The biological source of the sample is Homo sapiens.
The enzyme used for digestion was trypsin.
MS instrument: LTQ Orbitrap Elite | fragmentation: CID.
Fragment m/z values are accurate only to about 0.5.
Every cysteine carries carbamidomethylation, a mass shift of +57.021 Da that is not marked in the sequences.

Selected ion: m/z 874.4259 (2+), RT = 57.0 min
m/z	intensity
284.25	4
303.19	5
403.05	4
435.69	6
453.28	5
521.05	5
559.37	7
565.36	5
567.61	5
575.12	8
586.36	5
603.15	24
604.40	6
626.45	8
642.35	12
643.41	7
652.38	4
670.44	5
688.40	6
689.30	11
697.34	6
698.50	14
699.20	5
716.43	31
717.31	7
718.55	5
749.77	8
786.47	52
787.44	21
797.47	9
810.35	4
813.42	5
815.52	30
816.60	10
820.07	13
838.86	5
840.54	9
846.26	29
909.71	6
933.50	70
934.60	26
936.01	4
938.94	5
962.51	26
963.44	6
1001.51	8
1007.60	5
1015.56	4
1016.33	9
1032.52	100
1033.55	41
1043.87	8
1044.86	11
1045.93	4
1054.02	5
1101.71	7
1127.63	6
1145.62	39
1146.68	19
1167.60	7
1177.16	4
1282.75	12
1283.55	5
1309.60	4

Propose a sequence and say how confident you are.
1) SYSQHIVFPYSYTR - near certain, 99%

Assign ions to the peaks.
586.36 (b5-NH3) | 603.15 (b5) | 688.40 (a6) | 689.30 (y5) | 698.50 (b6-H2O) | 716.43 (b6) | 717.31 (b6 isotope) | 749.77 (y12++) | 786.47 (y6) | 787.44 (y6 isotope) | 797.47 (b7-H2O) | 815.52 (b7) | 816.60 (b7 isotope) | 933.50 (y7) | 934.60 (y7 isotope) | 962.51 (b8) | 963.44 (b8 isotope) | 1015.56 (y8-NH3) | 1032.52 (y8) | 1033.55 (y8 isotope) | 1127.63 (y9-H2O) | 1145.62 (y9) | 1146.68 (y9 isotope) | 1282.75 (y10) | 1309.60 (b11)

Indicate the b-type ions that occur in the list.
b5, b6, b7, b8 and b11.